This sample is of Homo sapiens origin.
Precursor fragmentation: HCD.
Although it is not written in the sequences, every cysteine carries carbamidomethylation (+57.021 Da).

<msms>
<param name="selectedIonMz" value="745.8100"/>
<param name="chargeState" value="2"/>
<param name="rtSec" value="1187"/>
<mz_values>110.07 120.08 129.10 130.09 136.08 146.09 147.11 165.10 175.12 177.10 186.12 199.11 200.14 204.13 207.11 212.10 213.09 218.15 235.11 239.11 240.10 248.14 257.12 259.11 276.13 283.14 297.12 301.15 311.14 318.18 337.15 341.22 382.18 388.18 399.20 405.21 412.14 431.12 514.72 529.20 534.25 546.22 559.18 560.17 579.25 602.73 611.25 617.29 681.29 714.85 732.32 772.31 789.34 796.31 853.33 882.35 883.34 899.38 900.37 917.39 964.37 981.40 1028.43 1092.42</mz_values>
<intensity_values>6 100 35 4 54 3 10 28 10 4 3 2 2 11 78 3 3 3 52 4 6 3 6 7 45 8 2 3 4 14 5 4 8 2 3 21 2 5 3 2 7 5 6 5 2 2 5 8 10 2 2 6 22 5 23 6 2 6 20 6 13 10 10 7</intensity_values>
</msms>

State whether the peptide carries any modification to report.
Yes. Modification(s): oxidation on M8.

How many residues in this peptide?
13 residues in total.

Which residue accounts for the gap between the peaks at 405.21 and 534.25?
Between the peaks lies a gap of 129.04, matching glutamate (E), for which the residue mass is 129.04.

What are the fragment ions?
{"147.11": "y1", "204.13": "y2", "318.18": "y3", "405.21": "y4", "534.25": "y5", "681.29": "y6", "796.31": "y7", "853.33": "y8", "981.40": "y9", "235.11": "b2", "382.18": "b3", "129.10": "y1-H2O", "130.09": "y1-NH3", "186.12": "y2-H2O", "301.15": "y3-NH3", "388.18": "y4-NH3", "617.29": "y6-CH4SO", "732.32": "y7-CH4SO", "789.34": "y8-CH4SO", "917.39": "y9-CH4SO", "964.37": "y9-NH3", "1092.42": "y10-NH3", "546.22": "y10-H2O^2", "207.11": "a2", "248.14": "internal FQ-CO", "257.12": "internal QQ", "276.13": "internal FQ", "283.14": "internal YF-CO", "311.14": "internal YF", "120.08": "Imm-F", "136.08": "Imm-Y"}

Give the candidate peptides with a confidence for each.
AYFQQGDM(+15.99)ESNGK - 90%

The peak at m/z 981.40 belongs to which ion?
Ion y9 is the peak at m/z 981.40: the last 9 residues (QGDMESNGK), charge 1+.